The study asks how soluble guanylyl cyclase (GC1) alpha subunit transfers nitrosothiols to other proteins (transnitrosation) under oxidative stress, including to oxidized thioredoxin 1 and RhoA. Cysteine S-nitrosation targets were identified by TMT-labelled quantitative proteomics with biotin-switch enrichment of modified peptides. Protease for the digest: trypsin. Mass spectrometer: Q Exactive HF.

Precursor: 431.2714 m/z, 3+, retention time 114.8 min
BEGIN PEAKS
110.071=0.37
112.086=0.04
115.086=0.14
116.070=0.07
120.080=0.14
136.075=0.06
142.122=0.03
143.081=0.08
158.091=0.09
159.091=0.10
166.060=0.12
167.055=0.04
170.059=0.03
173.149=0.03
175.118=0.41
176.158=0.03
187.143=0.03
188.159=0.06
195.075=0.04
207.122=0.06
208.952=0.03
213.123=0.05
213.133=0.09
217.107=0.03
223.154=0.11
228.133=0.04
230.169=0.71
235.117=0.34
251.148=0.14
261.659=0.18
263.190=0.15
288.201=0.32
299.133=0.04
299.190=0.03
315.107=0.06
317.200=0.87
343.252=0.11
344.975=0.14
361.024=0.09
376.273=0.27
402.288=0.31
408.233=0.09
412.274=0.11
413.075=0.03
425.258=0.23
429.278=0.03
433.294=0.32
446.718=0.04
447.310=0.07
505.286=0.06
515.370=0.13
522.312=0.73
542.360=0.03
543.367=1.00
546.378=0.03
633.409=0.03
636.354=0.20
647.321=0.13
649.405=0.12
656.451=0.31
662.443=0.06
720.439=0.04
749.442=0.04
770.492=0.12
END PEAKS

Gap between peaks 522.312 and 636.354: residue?
A residue mass of 114.043, that of asparagine (N), matches the observed gap of 114.042.

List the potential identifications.
(+229.16)-SLLLNPHLR
How sure: firm

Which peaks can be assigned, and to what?
H immonium at 110.071 | R-NH3 immonium at 112.086 | y1-NH3 at 158.091 | y1 at 175.118 | PH-CO internal at 207.122 | y3^2+ at 213.133 | HL-CO internal at 223.154 | LN internal at 228.133 | cleaved tag at 230.169 | PH internal at 235.117 | HL internal at 251.148 | y4^2+ at 261.659 | y2 at 288.201 | b1 at 317.200 | a2 at 402.288 | y3-NH3 at 408.233 | b2-H2O at 412.274 | y3 at 425.258 | y4-NH3 at 505.286 | a3 at 515.370 | y4 at 522.312 | b3 at 543.367 | y5 at 636.354 | b4 at 656.451 | y6 at 749.442 | b5 at 770.492